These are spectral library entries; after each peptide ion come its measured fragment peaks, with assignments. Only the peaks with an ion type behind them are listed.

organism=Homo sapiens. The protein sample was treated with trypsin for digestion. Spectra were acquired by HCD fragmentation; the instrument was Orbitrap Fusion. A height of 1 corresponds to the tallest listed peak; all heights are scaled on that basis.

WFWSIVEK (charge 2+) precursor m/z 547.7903
84.05; 0.133 <Imm-E-H2O> / 84.08; 0.162 <Imm-K-NH3> / 86.10; 1.000 <Imm-L/I> / 101.11; 0.027 <Imm-K> /
102.06; 0.152 <Imm-E> / 120.08; 0.597 <Imm-F> / 129.10; 0.218 <y1-H2O> / 130.09; 0.113 <y1-NH3> /
147.11; 0.219 <y1> / 159.09; 0.567 <Imm-W> / 173.13; 0.104 <int SI-CO> / 201.12; 0.107 <int SI> /
229.12; 0.042 <int VE> / 258.15; 0.119 <y2-H2O> / 274.12; 0.029 <int WS> / 276.16; 0.109 <y2> /
300.19; 0.061 <int SIV> / 306.16; 0.349 <a2> / 334.16; 0.089 <b2> / 369.19; 0.086 <int WSI-H2O> /
375.23; 0.179 <y3> / 387.20; 0.068 <int WSI> / 488.31; 0.037 <y4> / 534.27; 0.029 <int FWSI> /
575.34; 0.302 <y5> / 761.42; 0.402 <y6> / 908.49; 0.175 <y7>
ID confidence: confident, 99%

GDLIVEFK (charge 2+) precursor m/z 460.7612
72.08; 0.394 <Imm-V> / 84.05; 0.024 <Imm-E-H2O> / 84.08; 0.052 <Imm-K-NH3> / 86.10; 1.000 <Imm-L/I> /
102.06; 0.016 <Imm-E> / 120.08; 0.113 <Imm-F> / 129.10; 0.104 <y1-H2O> / 130.09; 0.033 <y1-NH3> /
145.06; 0.032 <a2> / 147.11; 0.080 <y1> / 173.06; 0.047 <b2> / 185.17; 0.020 <int IV-CO> /
199.18; 0.068 <int LI-CO> / 201.12; 0.036 <int DL-CO> / 213.16; 0.027 <int IV> / 227.18; 0.025 <int LI> /
229.12; 0.049 <int DL> / 258.15; 0.020 <a3> / 286.14; 0.077 <b3> / 294.18; 0.171 <y2> /
342.20; 0.026 <int DLI> / 376.19; 0.011 <int VEF> / 405.21; 0.055 <y3-H2O> / 522.29; 0.183 <y4> /
635.38; 0.121 <y5> / 748.47; 0.030 <y6>
ID confidence: confident, 99%